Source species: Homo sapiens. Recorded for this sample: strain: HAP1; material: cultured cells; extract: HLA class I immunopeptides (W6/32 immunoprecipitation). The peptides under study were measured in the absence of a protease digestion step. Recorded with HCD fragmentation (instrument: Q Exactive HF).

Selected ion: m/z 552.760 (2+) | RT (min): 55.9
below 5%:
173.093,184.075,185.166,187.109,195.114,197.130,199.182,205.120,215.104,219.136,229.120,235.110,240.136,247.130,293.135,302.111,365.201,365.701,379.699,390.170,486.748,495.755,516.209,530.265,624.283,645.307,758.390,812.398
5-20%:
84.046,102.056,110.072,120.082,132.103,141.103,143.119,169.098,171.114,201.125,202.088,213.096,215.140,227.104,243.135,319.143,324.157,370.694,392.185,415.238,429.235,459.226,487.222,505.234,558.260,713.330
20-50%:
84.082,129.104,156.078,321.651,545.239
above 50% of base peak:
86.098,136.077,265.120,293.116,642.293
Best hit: YEVAPPEYH
Posterior probability: 0.99
Elemental formula: C52H69N11O16
Explained intensity: 65%
Backbone bonds with an ion: 6 of 8
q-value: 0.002
Order not shown by the fragments: Y1-E2, P6-E7
Peak assignments: 84.046: immonium E-H2O, 102.056: immonium E, 110.072: immonium H, 136.077: immonium Y, 141.103: int. AP-CO, 143.119: int. VA-CO, 156.078: y1, 169.098: int. AP, 171.114: int. VA, 195.114: int. PP, 201.125: int. EV-CO, 227.104: int. PE, 229.120: int. EV, 265.120: a2, 293.116: b2, 319.143: y2, 321.651: y5^2, 324.157: int. PPE, 390.170: int. PEY, 392.185: b3, 487.222: int. PPEY, 545.239: y4, 624.283: y5-H2O, 642.293: y5, 713.330: y6, 812.398: y7